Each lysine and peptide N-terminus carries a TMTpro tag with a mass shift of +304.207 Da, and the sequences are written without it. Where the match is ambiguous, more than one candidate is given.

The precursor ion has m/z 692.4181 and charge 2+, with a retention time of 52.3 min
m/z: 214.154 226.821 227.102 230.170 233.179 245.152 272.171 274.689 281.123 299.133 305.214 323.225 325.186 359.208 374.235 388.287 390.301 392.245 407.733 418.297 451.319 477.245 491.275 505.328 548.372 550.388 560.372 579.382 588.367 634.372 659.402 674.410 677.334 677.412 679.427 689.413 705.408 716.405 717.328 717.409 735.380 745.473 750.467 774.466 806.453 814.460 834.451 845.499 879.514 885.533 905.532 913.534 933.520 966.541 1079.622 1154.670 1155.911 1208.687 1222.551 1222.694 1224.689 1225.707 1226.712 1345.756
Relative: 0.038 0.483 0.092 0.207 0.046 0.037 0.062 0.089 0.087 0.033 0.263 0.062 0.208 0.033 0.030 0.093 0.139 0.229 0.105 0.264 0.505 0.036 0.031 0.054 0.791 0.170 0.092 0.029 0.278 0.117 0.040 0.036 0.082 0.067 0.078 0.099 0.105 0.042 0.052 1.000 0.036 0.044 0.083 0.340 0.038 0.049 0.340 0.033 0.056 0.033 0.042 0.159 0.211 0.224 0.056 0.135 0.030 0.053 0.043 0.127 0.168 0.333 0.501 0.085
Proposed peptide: ISEAEVK (confident, 99%)
PTMs: only the fixed ones
Matched intensity: 28%
Bonds covered: 6 of 6
Protein: YdhG-like domain-containing protein (ydeI, Q6MNN3)
Protein positions: 117-123
Organism: Bdellovibrio bacteriovorus
Observed mass: 1382.822 Da
Annotation: intact tag at 305.21 | a1 at 390.30 | b1 at 418.30 | y1 at 451.32 | b2 at 505.33 | y2 at 550.39 | b3 at 634.37 | a4 at 677.41 | y3 at 679.43 | b4 at 705.41 | y4 at 750.47 | a5 at 806.45 | b5 at 834.45 | y5 at 879.51 | b6 at 933.52 | y6 at 966.54

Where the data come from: The sample analysed here came from Bdellovibrio bacteriovorus HD100. Recorded for this sample: strain: HD100 and K-12 MG1655; material: cell pellet; genotype: wild type; medium: Ca/HEPES buffer. The digestion used trypsin. Instrument used: Orbitrap Fusion Lumos.